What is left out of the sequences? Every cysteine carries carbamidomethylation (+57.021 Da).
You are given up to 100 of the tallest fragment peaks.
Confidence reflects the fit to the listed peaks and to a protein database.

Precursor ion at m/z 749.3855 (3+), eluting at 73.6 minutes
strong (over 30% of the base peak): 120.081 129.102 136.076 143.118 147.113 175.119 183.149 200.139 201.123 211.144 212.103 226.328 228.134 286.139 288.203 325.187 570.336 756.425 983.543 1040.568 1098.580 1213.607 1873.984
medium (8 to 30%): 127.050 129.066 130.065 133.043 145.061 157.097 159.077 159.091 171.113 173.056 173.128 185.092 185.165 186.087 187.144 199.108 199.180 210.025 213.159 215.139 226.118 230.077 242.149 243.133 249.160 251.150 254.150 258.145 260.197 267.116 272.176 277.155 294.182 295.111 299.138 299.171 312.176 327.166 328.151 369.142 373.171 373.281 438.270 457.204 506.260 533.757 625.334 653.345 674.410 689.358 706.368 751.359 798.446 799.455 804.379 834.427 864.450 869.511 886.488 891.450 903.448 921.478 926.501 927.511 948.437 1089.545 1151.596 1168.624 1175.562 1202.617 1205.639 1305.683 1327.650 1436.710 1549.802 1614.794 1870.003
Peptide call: GN[Deamidated]LSPNLLMHQGPPDTAELIK - 0.98
Calculated mass: 2245.1413 Da
Bond coverage: 14 of 20
Protein's organism: Rattus norvegicus
Order not shown by the fragments: G1-N2, P5-L7, P14-D15, T16-E18
Identified fragments:
129.102,y1-H2O
147.113,y1
1040.568,y10
1873.984,y17
983.543,y9
286.139,b3
1305.683,y12
1151.596,y11-NH3
260.197,y2
373.171,b4
886.488,y8
258.145,a3
173.056,b2
187.144,y3^2
653.345,y12^2
1549.802,y14
1436.710,y13
674.410,y6
145.061,a2
373.281,y3
1168.624,y11

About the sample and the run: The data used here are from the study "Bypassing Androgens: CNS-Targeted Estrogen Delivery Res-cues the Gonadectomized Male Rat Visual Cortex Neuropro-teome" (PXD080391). Organism(s): Rattus norvegicus. Visual cortex homogenized in 8 M urea, reduced, alkylated, trypsin digested, C18 cleanup; nanoLC on PepMap Neo C18 with Orbitrap Exploris 480, positive mode, DDA (90 min gradient) and DIA (60 min, variable 8 m/z windows). Experimental condition: strain: Brown Norway; material: visual cortex; treatment: orchiectomy. Proteins were digested with trypsin. MS/MS acquired on Orbitrap Exploris 480.